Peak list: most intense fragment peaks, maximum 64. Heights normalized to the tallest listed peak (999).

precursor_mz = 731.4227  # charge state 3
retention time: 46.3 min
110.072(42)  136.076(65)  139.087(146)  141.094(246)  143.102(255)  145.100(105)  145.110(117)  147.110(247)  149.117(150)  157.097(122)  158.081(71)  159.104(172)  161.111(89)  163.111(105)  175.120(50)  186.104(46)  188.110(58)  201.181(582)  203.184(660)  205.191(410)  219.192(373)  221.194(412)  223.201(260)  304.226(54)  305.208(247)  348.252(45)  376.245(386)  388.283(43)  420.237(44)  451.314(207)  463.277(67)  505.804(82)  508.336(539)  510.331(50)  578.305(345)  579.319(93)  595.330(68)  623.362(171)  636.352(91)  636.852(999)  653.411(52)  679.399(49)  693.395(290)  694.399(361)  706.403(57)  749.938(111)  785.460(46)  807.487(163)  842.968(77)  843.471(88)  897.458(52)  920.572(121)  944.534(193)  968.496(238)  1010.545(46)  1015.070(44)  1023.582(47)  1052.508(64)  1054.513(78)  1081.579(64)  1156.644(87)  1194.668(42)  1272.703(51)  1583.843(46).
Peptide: [iTRAQ8plex]-ASDK[iTRAQ8plex]FDIIADGK[iTRAQ8plex]
P(correct): 99%
Could also be: nothing close
Modified residues: an iTRAQ 8-plex tag on the N-terminus, an iTRAQ 8-plex tag on K4 and an iTRAQ 8-plex tag on K12
Precursor mass error: -7.0 ppm
Backbone bonds with an ion: 10 of 11
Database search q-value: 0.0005
Measured neutral mass: 2191.246 Da
Stretches of unproven order: F5-D6
Assigned peaks: 636.852 [b6++] | 508.336 [y2] | 376.245 [b1] | 694.399 [y4] | 578.305 [b3] | 693.395 [b7++] | 451.314 [y1] | 623.362 [y3] | 807.487 [y5] | 920.572 [y6] | 749.938 [b8++] | 843.471 [b10++ isotope] | 505.804 [b4++] | 842.968 [b10++] | 463.277 [b2] | 1272.703 [b6] | 785.460 [b9++] | 348.252 [a1]

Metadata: Sample: Sus scrofa domesticus. Experimental condition: run type: fraction series; strain: Duroc x Landrace x Large White crossbred; material: longissimus dorsi skeletal muscle; multiplexed diets: control (1.31% lysine), lysine deficiency (0.83% lysine), lysine rescue, pooled reference; fraction: 10. For digestion, trypsin was used. The fragmentation method was HCD, and the measurements were made on Orbitrap Fusion.